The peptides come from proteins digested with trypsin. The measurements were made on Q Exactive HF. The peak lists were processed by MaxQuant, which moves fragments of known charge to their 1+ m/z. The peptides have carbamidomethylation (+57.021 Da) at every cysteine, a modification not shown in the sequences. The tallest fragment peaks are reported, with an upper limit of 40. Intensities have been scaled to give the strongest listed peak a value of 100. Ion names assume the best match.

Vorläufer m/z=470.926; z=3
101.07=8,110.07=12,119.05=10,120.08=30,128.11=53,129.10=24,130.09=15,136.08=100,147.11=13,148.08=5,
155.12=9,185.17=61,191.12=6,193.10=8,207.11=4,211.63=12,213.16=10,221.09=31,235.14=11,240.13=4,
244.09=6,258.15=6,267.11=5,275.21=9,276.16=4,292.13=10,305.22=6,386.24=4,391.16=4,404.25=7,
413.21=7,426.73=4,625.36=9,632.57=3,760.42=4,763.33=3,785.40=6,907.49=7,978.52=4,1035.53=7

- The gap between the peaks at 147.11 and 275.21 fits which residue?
  The interval measures 128.10 and matches lysine (K), residue mass 128.09.

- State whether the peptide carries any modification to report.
  Modifications to report: none.

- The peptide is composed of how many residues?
  Residues: 12.

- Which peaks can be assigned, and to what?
  147.11 is y1 +K; 275.21 is y2 +K; 404.25 is y3 +E; 760.42 is y6 +DQI; 907.49 is y7 +F; 978.52 is y8 +A; 1035.53 is y9 +G; 213.16 is b2 +IV; 129.10 is y1-18; 130.09 is y1-17; 386.24 is y3-18; 185.17 is a2; 193.10 is internal-YG-28; 221.09 is internal-YG; 240.13 is internal-EK-18; 244.09 is internal-DQ; 258.15 is internal-EK; 292.13 is internal-YGA; 101.07 is imm(Q); 120.08 is imm(F); 136.08 is imm(Y)

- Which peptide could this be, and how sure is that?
  IVYGAFDQIEKK
Match probability: 0.99

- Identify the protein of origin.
  Small ribosomal subunit protein uS7 (rpsG, Q0K610), residues 42 to 53.

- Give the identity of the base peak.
  The m/z 136.08 peak is imm(Y), meaning the immonium ion of tyrosine.

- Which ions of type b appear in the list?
  b2.

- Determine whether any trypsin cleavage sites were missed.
  1, C-terminal to K11.